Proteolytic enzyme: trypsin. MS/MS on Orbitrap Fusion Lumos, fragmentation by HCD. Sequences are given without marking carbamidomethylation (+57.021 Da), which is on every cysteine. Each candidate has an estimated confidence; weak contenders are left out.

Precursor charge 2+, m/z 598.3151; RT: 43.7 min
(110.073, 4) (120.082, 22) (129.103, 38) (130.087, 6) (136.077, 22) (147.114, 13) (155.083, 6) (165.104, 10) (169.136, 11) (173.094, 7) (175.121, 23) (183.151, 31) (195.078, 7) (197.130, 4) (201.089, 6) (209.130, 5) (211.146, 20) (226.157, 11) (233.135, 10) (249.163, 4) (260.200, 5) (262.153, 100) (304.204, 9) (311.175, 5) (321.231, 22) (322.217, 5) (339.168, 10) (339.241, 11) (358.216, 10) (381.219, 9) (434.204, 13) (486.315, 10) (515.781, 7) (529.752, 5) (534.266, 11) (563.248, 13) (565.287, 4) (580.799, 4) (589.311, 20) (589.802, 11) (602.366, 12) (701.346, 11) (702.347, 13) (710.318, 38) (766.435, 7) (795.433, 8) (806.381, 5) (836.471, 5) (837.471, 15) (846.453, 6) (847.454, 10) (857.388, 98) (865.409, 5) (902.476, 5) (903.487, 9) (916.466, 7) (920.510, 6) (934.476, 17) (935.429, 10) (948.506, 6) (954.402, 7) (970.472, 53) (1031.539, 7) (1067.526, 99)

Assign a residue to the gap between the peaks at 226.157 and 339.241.
The difference is 113.084, which corresponds to leucine or isoleucine (L/I), residue mass 113.084.

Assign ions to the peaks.
* 175.121 = y1 +R
* 262.153 = y2 +S
* 434.204 = y4 +GD
* 563.248 = y5 +E
* 710.318 = y6 +F
* 857.388 = y7 +F
* 970.472 = y8 +I
* 1067.526 = y9 +P
* 534.266 = y9++
* 226.157 = b2 +KP
* 339.241 = b3 +I
* 486.315 = b4 +F
* 934.476 = b8
* 209.130 = b2-NH3
* 321.231 = b3-H2O
* 322.217 = b3-NH3
* 916.466 = b8-H2O
* 589.311 = precursor-H2O++
* 589.802 = precursor-NH3++
* 183.151 = internal PI-CO
* 211.146 = internal PI
* 358.216 = internal PIF
* 120.082 = imm(F)

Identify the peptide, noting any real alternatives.
#1 KPIFFEGDSR: very high

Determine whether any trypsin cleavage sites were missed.
None present.

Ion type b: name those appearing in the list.
b2, b3, b4 and b8.